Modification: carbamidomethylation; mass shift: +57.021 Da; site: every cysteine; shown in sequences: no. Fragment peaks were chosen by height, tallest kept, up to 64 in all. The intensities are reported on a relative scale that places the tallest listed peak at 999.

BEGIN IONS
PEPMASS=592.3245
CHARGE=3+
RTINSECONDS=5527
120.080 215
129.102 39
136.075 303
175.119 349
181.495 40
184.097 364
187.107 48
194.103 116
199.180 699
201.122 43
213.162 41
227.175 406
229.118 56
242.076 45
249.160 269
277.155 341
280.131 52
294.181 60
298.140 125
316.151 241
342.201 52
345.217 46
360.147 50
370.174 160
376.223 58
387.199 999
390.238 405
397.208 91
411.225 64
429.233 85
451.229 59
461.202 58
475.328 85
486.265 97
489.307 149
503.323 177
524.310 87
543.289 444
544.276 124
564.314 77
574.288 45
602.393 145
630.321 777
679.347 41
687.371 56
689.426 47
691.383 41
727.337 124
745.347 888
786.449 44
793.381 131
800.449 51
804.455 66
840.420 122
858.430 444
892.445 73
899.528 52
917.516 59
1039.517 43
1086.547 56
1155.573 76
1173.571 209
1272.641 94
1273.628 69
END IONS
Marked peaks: y7 = 804.455; y8 = 917.516; b3 = 360.147; b5 = 574.288; b7 = 745.347; b8 = 858.430; y1-H2O = 129.102; y7-H2O = 786.449; y8-H2O = 899.528; y10-NH3 2+ = 564.314; b7-H2O = 727.337; b8-H2O = 840.420; F immonium = 120.080
Best hit: FDPLTGNLLTTLVENK
Probability: 0.90
Mods: none
Share of listed intensity explained: 20%
Backbone bonds with an ion: 5 of 15
Protein: ATP synthase F1, delta subunit protein (TGME49_284540, A0A125YKG0)
Taxon: Toxoplasma gondii

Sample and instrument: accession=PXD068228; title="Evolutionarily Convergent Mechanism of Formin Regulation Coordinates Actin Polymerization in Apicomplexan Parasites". Taxon: Toxoplasma gondii ME49. Sample conditions: strain: ME49; extract: in-gel tryptic digest. Protease for the digest: trypsin. The instrument was Orbitrap Eclipse.